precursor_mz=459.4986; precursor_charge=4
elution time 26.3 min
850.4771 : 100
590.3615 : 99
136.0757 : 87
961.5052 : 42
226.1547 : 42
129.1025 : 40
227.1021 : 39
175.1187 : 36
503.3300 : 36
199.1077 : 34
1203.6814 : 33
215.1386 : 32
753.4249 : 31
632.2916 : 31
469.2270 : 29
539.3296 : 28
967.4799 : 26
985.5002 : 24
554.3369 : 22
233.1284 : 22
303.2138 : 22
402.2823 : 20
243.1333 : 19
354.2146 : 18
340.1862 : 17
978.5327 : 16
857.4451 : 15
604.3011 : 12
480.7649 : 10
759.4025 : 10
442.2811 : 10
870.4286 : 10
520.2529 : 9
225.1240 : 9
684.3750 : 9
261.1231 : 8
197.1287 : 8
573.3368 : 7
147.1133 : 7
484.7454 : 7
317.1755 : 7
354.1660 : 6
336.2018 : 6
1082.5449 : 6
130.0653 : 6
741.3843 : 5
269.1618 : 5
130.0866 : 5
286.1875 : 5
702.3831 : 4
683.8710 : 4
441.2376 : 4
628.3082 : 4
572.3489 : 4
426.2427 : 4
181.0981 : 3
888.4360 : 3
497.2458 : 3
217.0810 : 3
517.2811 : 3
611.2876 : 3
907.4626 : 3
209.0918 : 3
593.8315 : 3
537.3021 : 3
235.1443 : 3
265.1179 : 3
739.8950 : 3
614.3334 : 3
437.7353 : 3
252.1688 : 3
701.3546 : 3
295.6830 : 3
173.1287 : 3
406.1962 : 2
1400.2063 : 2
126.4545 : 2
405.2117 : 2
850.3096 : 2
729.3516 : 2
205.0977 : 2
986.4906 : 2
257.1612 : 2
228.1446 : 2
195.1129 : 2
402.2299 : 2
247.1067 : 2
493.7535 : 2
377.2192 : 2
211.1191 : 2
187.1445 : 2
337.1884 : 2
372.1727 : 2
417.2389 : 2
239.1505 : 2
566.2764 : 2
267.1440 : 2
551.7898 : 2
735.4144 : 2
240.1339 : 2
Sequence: PELEYPKQPYSTVKR
P(correct): 0.99
Share of listed intensity explained: 76% | Backbone bonds with an ion: 13 of 14 | Protein's organism: Sordaria macrospora | Order not shown by the fragments: P1-E2
Fragment matches: 175.12 y1, 303.21 y2, 402.28 y3, 503.33 y4, 252.17 y4^2, 590.36 y5, 295.68 y5^2, 753.42 y6, 377.22 y6^2, 850.48 y7, 978.53 y8, 1203.68 y10, 683.87 y11^2, 227.10 b2, 340.19 b3, 469.23 b4, 632.29 b5, 729.35 b6, 857.45 b7, 985.50 b8, 1082.54 b9, 286.19 y2-NH3, 572.35 y5-H2O, 573.34 y5-NH3, 735.41 y6-H2O, 961.51 y8-NH3, 480.76 y8-H2O^2, 593.83 y10-NH3^2, 209.09 b2-H2O, 967.48 b8-H2O, 199.11 a2, 604.30 a5, 701.35 a6, 215.14 int EL-CO, 225.12 int EL-H2O, 226.15 int PK, 233.13 int YP-CO, 243.13 int EL, 257.16 int KQ, 261.12 int YP, 354.21 int PKQ, 406.20 int LEY, 614.33 int PKQPY, 136.08 Y immonium

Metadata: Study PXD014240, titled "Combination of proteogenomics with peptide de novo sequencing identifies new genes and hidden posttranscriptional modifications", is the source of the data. The sample was obtained from Sordaria macrospora. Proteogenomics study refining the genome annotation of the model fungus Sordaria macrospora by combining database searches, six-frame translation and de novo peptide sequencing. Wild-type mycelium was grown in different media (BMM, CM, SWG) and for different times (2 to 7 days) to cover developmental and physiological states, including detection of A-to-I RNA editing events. Recorded for this sample: strain: R19027 (wild type); genotype: wild type; genome: PRJNA391581; material: mycelium; time: 7 days; medium: BMM liquid medium; method: trypsin digestion, pH 8. Protease used: trypsin.